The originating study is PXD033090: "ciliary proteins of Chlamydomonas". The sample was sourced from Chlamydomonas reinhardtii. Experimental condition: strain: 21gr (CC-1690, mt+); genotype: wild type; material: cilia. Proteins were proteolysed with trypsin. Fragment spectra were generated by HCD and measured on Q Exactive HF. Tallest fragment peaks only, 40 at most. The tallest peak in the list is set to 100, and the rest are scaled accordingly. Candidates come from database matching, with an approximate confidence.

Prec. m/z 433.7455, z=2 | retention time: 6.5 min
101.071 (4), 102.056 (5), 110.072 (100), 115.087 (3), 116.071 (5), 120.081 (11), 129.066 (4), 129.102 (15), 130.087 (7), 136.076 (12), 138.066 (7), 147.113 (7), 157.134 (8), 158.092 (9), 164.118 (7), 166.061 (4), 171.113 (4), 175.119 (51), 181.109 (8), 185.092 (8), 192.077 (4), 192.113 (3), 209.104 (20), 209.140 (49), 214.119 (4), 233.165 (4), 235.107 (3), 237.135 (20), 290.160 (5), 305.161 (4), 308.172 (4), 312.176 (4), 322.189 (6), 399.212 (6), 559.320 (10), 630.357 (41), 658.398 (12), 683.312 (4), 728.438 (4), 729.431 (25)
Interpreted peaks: 175.119 (y1+ +R) | 559.320 (y5+) | 630.357 (y6+ +A) | 729.431 (y7+ +V) | 237.135 (b2+ +HV) | 308.172 (b3+ +A) | 158.092 (y1-NH3+) | 290.160 (b3-H2O+) | 209.140 (a2+) | 171.113 (internal VA) | 214.119 (internal AAA) | 102.056 (immonium E) | 110.072 (immonium H)
Assignment: HVAAALER (confidence 0.95)
Mods: none; Mass error: -0.6 ppm; Explained intensity: 64%; Backbone bonds with an ion: 4 of 7; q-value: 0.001; Species: Chlamydomonas reinhardtii; Measured neutral mass: 865.476 Da; Residues the ladder does not order: A4-E7